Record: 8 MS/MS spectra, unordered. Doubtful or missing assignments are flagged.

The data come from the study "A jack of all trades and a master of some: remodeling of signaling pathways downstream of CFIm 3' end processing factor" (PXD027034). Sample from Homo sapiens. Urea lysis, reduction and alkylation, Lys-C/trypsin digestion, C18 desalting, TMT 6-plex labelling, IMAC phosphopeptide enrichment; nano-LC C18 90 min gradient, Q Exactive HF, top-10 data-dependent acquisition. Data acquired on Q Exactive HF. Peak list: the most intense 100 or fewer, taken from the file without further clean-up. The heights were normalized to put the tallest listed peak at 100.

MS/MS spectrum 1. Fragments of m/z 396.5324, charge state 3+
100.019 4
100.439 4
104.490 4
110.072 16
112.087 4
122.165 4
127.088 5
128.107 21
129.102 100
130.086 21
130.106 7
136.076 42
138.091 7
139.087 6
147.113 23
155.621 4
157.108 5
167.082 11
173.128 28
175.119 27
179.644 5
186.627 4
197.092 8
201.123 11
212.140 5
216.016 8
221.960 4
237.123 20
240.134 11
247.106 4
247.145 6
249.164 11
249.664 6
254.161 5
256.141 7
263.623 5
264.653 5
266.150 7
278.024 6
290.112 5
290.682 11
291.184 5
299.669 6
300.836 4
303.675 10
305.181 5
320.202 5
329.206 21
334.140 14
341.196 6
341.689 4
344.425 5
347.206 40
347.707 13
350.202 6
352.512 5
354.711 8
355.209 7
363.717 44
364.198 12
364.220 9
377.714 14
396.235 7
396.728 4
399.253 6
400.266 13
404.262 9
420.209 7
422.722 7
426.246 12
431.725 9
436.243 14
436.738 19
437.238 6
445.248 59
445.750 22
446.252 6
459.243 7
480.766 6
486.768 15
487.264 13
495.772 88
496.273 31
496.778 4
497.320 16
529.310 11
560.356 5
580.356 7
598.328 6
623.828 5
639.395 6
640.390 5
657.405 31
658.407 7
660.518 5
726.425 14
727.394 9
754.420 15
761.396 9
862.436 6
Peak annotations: 112.087 is Imm-R-NH3 | 129.102 is y1-H2O | 130.086 is y1-NH3 | 130.106 is y1-H2O isotope | 136.076 is Imm-Y | 147.113 is y1 | 173.128 is a2 | 201.123 is b2 | 320.202 is y5-H2O++ | 329.206 is y5++ | 363.717 is y6-H3PO4++ | 364.220 is y6-H3PO4++ isotope | 445.248 is y7-H3PO4++ | 445.750 is y7-H3PO4++ isotope | 446.252 is y7-H3PO4++ 2nd isotope | 495.772 is y8-H3PO4++ | 496.273 is y8-H3PO4++ isotope | 496.778 is y8-H3PO4++ 2nd isotope | 560.356 is y4 | 639.395 is y5-H2O | 640.390 is y5-H2O isotope | 657.405 is y5 | 658.407 is y5 isotope | 726.425 is y6-H3PO4
Best match: VTYS[Phospho]PRKEK
Assignment confidence: almost certain
Formula: C49H83N14O18P
Organism: Homo sapiens

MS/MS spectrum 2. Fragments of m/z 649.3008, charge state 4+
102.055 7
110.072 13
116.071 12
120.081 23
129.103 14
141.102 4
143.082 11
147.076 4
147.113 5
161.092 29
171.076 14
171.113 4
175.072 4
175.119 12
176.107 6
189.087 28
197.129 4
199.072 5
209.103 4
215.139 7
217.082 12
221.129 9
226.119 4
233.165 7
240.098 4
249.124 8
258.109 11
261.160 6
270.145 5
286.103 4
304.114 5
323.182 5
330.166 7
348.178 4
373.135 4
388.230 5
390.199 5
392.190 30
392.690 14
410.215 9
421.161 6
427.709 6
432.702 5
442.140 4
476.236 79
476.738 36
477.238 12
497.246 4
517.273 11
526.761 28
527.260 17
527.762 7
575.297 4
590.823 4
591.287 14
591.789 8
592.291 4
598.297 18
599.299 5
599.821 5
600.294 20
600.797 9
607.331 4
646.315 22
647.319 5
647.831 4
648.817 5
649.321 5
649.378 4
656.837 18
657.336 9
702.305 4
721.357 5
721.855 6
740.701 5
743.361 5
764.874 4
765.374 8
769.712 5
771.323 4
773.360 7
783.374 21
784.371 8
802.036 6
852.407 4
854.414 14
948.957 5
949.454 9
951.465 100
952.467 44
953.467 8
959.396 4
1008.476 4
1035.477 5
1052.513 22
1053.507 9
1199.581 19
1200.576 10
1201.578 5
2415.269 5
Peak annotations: none
Best match: unknown

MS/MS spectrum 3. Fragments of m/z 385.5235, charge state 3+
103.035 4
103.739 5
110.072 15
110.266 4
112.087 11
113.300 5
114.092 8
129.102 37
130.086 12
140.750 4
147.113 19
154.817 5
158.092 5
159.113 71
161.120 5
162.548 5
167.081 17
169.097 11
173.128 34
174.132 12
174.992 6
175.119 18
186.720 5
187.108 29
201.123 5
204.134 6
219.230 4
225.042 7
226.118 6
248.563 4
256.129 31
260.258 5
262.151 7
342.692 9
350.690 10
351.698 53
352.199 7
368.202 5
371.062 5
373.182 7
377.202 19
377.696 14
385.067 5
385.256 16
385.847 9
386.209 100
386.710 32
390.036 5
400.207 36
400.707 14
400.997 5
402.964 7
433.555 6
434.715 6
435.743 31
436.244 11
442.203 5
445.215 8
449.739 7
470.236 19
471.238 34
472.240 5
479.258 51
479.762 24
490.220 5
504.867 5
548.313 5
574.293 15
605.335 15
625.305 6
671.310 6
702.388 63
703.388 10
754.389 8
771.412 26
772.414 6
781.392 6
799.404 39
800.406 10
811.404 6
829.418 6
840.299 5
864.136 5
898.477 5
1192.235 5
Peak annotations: 112.087 is Imm-R-NH3 | 129.102 is y1-H2O | 130.086 is y1-NH3 | 147.113 is y1 | 159.113 is a2 | 169.097 is b2-H2O | 187.108 is b2 | 204.134 is y2 | 342.692 is y7-H2O++ | 351.698 is y7++ | 352.199 is y7++ isotope | 435.743 is y9-H3PO4++ | 436.244 is y9-H3PO4++ isotope | 479.258 is y10-H3PO4++ | 479.762 is y10-H3PO4++ isotope | 548.313 is y5 | 605.335 is y6 | 702.388 is y7 | 703.388 is y7 isotope | 771.412 is y8-H3PO4 | 772.414 is y8-H3PO4 isotope
Best match: VSVS[Phospho]PGRTSGK
Assignment confidence: almost certain
Formula: C44H80N15O19P
Organism: Homo sapiens

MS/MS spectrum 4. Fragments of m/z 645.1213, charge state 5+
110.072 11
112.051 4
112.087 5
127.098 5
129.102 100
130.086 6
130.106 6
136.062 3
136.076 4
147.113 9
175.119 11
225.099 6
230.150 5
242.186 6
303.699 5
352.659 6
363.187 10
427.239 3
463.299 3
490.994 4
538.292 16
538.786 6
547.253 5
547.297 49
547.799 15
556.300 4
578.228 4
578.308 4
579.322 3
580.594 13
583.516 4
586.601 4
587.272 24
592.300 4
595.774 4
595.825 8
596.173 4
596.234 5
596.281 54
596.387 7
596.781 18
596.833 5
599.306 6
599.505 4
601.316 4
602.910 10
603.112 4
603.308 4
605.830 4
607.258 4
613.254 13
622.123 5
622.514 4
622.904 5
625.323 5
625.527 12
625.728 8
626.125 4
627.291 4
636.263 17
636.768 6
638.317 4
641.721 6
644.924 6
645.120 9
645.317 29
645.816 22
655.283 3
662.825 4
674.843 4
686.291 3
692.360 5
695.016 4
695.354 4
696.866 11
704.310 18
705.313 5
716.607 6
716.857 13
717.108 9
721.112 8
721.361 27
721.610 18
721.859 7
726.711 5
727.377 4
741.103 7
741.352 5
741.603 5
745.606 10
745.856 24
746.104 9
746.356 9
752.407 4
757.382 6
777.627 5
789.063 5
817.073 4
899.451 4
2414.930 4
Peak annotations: none
Best match: no peptide assigned

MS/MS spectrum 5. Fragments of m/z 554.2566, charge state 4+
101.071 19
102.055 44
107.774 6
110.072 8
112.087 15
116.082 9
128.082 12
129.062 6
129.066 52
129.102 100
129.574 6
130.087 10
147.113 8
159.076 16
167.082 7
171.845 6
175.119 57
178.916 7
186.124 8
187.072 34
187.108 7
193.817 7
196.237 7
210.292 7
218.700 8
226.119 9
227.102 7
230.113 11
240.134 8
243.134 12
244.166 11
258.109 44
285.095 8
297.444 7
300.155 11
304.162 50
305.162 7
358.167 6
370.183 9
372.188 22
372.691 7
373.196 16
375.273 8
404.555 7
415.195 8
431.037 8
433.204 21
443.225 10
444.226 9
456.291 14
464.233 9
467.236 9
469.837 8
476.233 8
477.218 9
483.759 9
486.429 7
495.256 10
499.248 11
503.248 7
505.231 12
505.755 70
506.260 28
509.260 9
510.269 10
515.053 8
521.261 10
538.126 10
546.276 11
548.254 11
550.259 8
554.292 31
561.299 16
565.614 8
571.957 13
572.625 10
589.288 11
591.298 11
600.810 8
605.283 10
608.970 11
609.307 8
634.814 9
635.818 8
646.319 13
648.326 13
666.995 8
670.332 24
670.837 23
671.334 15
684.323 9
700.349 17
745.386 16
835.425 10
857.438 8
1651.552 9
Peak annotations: none
Best match: none found

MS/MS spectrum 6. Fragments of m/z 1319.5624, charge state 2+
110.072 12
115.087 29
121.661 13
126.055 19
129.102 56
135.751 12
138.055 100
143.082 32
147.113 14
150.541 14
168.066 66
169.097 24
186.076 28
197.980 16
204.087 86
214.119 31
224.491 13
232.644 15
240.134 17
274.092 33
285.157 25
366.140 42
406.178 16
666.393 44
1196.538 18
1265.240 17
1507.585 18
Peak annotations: none
Best match: unknown

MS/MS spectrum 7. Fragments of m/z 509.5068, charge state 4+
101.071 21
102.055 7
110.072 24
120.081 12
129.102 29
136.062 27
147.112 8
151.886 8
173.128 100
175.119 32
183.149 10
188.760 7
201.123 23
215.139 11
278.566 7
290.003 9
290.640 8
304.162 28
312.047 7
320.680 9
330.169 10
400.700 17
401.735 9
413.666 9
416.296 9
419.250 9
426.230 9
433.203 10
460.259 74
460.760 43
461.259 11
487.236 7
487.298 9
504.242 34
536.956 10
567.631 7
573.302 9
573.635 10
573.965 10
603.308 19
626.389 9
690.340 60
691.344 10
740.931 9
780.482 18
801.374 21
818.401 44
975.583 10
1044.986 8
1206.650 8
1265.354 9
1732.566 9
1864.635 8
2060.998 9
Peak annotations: none
Best match: not identified

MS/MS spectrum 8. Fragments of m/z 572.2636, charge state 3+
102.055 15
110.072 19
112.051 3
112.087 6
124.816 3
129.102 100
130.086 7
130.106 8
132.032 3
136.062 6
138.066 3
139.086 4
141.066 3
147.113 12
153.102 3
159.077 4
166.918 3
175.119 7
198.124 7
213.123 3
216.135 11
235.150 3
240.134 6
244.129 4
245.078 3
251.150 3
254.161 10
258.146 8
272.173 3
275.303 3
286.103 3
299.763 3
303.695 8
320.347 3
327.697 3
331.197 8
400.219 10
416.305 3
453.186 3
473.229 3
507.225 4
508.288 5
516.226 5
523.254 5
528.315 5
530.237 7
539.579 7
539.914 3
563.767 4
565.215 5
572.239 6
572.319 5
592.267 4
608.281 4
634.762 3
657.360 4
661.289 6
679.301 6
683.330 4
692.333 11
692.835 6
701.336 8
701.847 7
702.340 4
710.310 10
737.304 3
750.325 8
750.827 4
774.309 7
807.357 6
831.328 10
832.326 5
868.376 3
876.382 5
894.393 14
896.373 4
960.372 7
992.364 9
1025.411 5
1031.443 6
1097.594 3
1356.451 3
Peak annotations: 110.072 is Imm-H | 112.087 is Imm-R-NH3 | 175.119 is y1 | 198.124 is b2-H2O | 216.135 is b2 | 240.134 is internal-SAV-H2O | 258.146 is internal-SAV | 516.226 is y10-H3PO4++ | 523.254 is y5 | 565.215 is y10++ | 592.267 is y6-H3PO4 | 679.301 is y7-H3PO4 | 701.336 is y14-H3PO4++ | 701.847 is y14-H3PO4++ isotope | 702.340 is y14-H3PO4++ 2nd isotope | 750.325 is y14++ | 750.827 is y14++ isotope | 807.357 is y8-H3PO4 | 894.393 is y9-H3PO4 | 992.364 is y9 | 1031.443 is y10-H3PO4
Best match: SKSAVLHSQSS[Phospho]SSSSR
Assignment confidence: more likely than not
Also possible: SKSAVLHSQS[Phospho]SSSSSR (less likely); SKSAVLHSQSSS[Phospho]SSSR (less likely); SKSAVLHSQSSSSSS[Phospho]R (less likely)
Organism: Homo sapiens